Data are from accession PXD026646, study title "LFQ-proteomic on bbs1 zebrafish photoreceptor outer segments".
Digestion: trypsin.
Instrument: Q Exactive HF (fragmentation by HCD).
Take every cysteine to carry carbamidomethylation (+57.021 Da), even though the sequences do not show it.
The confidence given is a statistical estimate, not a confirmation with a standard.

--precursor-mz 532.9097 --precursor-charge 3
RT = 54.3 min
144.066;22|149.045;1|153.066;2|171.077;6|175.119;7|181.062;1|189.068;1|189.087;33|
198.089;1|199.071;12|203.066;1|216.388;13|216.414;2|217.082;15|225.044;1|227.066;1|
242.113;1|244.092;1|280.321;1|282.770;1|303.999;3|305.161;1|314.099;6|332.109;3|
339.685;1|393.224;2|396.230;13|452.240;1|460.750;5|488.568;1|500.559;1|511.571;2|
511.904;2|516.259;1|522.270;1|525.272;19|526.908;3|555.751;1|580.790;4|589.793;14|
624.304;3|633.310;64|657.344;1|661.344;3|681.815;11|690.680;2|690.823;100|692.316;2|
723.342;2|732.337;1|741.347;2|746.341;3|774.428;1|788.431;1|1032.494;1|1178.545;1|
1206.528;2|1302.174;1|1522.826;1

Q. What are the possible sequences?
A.
  DTDSEEEIREAFR: 0.99

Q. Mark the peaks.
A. y1 = 175.119, y3 = 393.224, y4 = 522.270, y5^2 = 339.685, y6^2 = 396.230, y7^2 = 460.750, y8^2 = 525.272, y9^2 = 589.793, y10^2 = 633.310, y11^2 = 690.823, y12^2 = 741.347, b2 = 217.082, b3 = 332.109, y2-NH3 = 305.161, y5-NH3 = 661.344, y6-NH3 = 774.428, y7-NH3^2 = 452.240, y9-H2O^2 = 580.790, y10-H2O^2 = 624.304, y11-H2O^2 = 681.815, y12-H2O^2 = 732.337, b2-H2O = 199.071, b3-H2O = 314.099, a2 = 189.087, precursor-H2O^3 = 526.908, int. DS = 203.066